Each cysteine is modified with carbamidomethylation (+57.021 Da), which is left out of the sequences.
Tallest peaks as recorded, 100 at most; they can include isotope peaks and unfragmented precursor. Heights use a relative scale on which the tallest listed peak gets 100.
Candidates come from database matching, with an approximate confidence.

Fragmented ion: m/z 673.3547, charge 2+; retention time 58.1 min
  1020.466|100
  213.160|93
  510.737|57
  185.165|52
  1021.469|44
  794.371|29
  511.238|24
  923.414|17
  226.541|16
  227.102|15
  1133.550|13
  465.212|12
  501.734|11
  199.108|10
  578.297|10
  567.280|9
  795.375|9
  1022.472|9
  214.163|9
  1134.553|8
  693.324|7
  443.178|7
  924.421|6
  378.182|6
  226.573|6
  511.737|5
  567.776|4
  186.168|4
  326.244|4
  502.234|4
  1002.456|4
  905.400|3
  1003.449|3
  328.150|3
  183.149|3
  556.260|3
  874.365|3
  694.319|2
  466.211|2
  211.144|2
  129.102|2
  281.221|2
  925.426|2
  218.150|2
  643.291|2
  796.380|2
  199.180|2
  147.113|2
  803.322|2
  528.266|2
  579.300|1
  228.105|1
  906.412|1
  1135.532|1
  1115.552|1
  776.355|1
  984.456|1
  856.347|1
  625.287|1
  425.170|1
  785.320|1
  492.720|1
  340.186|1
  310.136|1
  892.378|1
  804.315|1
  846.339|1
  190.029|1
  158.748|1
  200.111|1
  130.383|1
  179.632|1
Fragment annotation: 147.11 y(1), 218.15 y(2), 378.18 y(3), 465.21 y(4), 578.30 y(5), 693.32 y(6), 794.37 y(7), 923.41 y(8), 1020.47 y(9), 510.74 y(9)++, 1133.55 y(10), 567.28 y(10)++, 213.16 b(2), 326.24 b(3), 129.10 y(1)-H2O, 776.36 y(7)-H2O, 905.40 y(8)-H2O, 1002.46 y(9)-H2O, 501.73 y(9)-H2O++, 185.17 a(2), 183.15 internal LP-CO, 199.11 internal PE-CO, 211.14 internal LP, 227.10 internal PE, 328.15 internal PET, 340.19 internal LPE, 443.18 internal PETD, 556.26 internal PETDL, 643.29 internal PETDLS, 186.17 a(2) isotope, 200.11 internal PE-CO isotope, 214.16 b(2) isotope, 228.11 internal PE isotope, 466.21 y(4) isotope, 502.23 y(9)-H2O++ isotope, 511.24 y(9)++ isotope, 511.74 y(9)++ 2nd isotope, 567.78 y(10)++ isotope, 579.30 y(5) isotope, 795.38 y(7) isotope, 796.38 y(7) 2nd isotope, 924.42 y(8) isotope, 925.43 y(8) 2nd isotope, 1021.47 y(9) isotope, 1022.47 y(9) 2nd isotope, 1134.55 y(10) isotope
Top candidate: VLLPETDLSCAK
Confidence in the match: 0.99
PTMs: only the fixed ones; Elemental formula: C58H100N14O20S; Explained intensity: 92%; Cleavages seen: 10 of 11; Precursor neutral mass: 1344.695 Da; Residues the ladder does not order: V1-L2

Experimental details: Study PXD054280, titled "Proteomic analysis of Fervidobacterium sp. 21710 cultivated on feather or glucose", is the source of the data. The study asks which enzymes the thermophilic anaerobic bacterium Fervidobacterium sp. 21710 uses to degrade chicken feather keratin. Cells were grown with feather or glucose as sole carbon source, and both the cellular proteome and the exoproteome were analysed by label-free shotgun proteomics and compared between feather and glucose cultures. Sample conditions: organism: Fervidobacterium sp; strain: DSM 21710; genome: CP126500. The digesting enzyme was trypsin. Spectra were acquired on Orbitrap Exploris 480.